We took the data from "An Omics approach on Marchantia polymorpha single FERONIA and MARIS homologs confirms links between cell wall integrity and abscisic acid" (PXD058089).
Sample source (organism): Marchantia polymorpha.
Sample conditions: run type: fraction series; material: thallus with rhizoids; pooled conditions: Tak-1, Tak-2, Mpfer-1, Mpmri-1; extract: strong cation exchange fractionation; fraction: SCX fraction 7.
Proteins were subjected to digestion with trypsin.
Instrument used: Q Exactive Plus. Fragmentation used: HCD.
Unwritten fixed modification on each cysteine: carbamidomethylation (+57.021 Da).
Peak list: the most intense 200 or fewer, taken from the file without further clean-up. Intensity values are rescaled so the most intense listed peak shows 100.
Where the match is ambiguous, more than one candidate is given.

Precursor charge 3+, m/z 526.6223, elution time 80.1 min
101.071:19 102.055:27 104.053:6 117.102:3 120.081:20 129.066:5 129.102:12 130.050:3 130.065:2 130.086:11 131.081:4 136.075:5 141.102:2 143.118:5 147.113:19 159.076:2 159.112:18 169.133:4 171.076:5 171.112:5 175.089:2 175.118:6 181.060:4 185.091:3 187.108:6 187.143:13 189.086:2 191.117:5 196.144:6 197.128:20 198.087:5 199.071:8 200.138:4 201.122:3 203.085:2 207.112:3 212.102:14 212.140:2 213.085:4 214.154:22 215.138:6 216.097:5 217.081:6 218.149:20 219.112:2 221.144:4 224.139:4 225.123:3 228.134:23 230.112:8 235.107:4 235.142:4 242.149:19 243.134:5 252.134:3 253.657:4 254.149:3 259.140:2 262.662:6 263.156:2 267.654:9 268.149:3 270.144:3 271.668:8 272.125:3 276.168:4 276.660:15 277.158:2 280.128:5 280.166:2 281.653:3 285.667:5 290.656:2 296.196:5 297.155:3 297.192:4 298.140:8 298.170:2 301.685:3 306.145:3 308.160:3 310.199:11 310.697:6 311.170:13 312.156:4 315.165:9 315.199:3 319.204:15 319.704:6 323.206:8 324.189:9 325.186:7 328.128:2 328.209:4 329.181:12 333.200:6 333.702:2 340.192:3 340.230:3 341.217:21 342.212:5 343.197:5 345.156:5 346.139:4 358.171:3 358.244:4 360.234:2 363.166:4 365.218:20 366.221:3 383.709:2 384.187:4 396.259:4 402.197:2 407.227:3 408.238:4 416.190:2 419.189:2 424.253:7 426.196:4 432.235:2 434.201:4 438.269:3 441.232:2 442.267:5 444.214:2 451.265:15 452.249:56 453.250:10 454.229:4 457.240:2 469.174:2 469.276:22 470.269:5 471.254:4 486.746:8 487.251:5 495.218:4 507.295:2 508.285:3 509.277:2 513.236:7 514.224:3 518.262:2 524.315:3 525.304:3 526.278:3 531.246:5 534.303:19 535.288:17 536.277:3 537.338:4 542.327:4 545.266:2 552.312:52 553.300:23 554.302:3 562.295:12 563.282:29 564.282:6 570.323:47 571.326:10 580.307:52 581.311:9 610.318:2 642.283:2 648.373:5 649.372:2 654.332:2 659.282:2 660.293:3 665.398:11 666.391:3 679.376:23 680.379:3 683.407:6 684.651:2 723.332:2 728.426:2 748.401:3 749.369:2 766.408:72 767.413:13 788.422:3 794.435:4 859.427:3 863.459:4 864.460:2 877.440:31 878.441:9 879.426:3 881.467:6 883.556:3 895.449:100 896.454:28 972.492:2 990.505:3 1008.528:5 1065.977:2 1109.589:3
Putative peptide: QIVQTIESVQSFAK (confident)
Modified residues: none; Monoisotopic mass: 1576.8461 Da; Intensity explained: 70%; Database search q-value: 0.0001; Precursor neutral mass: 1576.845 Da; Order not fixed by the main ion series: Q1-I2
Annotated peaks: 101.071 [a(1)] | 102.055 [immonium E] | 120.081 [immonium F] | 129.102 [y(1)-H2O] | 130.086 [y(1)-NH3] | 147.113 [y(1)] | 159.112 [int. SV-CO] | 187.108 [int. SV] | 187.143 [int. TI-CO] | 189.086 [int. ES-CO] | 191.117 [int. FA-CO] | 197.128 [int. TI-H2O] | 198.087 [int. QS-H2O] | 199.071 [int. ES-H2O] | 200.138 [y(2)-H2O] | 201.122 [y(2)-NH3] | 207.112 [int. SF-CO] | 212.102 [int. QT-H2O] | 214.154 [a(2)] | 215.138 [int. TI] | 216.097 [int. QS] | 217.081 [int. ES] | 218.149 [y(2)] | 219.112 [int. FA] | 224.139 [b(2)-H2O] | 225.123 [b(2)-NH3] | 228.134 [int. VQ] | 230.112 [int. QT] | 235.107 [int. SF] | 242.149 [b(2)] | 243.134 [int. IE] | 281.653 [y(5)-H2O 2+] | 290.656 [y(5) 2+] | 297.155 [int. SVQ-H2O] | 306.145 [int. SFA] | 311.170 [int. VQT-H2O] | 315.165 [int. SVQ] | 323.206 [b(3)-H2O] | 324.189 [b(3)-NH3] | 325.186 [int. QTI-H2O] | 329.181 [int. VQT] | 340.192 [y(6) 2+] | 341.217 [b(3)] | 343.197 [int. QTI] | 345.156 [int. QSF-H2O] | 363.166 [int. QSF] | 365.218 [y(3)] | 366.221 [y(3) M+1] | 383.709 [y(7) 2+] | 402.197 [int. SVQS] | 434.201 [int. QSFA] | 442.267 [int. IVQT] | 451.265 [b(4)-H2O] | 452.249 [y(4)] | 453.250 [y(4) M+1] | 469.276 [b(4)] | 542.327 [a(5)] | 552.312 [b(5)-H2O] | 553.300 [b(5)-NH3] | 554.302 [b(5)-NH3 M+1] | 562.295 [y(5)-H2O] | 563.282 [y(5)-NH3] | 564.282 [y(5)-NH3 M+1] | 570.323 [b(5)] | 571.326 [b(5) M+1] | 580.307 [y(5)] | 581.311 [y(5) M+1] | 610.318 [y(11)-H2O 2+] | 665.398 [b(6)-H2O] | 679.376 [y(6)] | 680.379 [y(6) M+1] | 683.407 [b(6)] | 748.401 [y(7)-H2O] | 766.408 [y(7)] | 767.413 [y(7) M+1] | 794.435 [b(7)-H2O] | 877.440 [y(8)-H2O] | 878.441 [y(8)-H2O M+1] | 881.467 [b(8)-H2O] | 895.449 [y(8)] | 896.454 [y(8) M+1] | 1008.528 [y(9)] | 1109.589 [y(10)]